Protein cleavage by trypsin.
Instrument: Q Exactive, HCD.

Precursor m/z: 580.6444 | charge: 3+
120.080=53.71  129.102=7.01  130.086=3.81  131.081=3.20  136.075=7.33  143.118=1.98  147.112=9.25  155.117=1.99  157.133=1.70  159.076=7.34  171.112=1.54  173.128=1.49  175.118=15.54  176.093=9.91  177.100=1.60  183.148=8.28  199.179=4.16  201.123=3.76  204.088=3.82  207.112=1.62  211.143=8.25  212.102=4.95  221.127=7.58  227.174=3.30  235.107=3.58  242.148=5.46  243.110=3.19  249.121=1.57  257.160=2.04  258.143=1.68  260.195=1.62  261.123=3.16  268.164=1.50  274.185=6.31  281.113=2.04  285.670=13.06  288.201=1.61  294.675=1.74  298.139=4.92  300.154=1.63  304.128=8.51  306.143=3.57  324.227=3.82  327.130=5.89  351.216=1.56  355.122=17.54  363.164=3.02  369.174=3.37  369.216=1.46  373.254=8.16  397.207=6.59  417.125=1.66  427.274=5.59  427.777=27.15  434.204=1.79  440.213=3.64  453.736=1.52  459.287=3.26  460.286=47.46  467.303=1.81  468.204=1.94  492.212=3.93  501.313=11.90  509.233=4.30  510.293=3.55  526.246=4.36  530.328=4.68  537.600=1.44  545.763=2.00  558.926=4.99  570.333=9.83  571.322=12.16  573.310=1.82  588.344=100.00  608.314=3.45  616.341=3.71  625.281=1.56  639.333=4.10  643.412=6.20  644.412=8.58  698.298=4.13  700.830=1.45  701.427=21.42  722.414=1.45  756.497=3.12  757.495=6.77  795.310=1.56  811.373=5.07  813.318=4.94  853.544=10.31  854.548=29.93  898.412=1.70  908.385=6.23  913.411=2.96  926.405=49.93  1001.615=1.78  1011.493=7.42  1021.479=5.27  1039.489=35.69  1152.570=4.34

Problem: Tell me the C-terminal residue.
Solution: Arginine, written R.

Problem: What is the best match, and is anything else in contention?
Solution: LPLGEEGDDLIQSVVR
Chance of being right: 99%

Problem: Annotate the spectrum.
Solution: internal-LG-CO 143.118, internal-LG 171.112, y1 175.118, a2 183.148, internal-LI-CO 199.179, b2 211.143, internal-LI 227.174, internal-IQ 242.148, y2-NH3 257.160, internal-PLG 268.164, y2 274.185, y5-H2O 2+ 285.670, y5 2+ 294.675, internal-LGE 300.154, b3 324.227, y6 2+ 351.216, y3 373.254, internal-PLGE 397.207, internal-EGDD 417.125, y4 460.286, b5 510.293, internal-PLGEE 526.246, y5-H2O 570.333, y5-NH3 571.322, y5 588.344, b6 639.333, y6 701.427, b8 811.373, a9 898.412, b9 926.405, a10 1011.493, b10-H2O 1021.479, b10 1039.489, b11 1152.570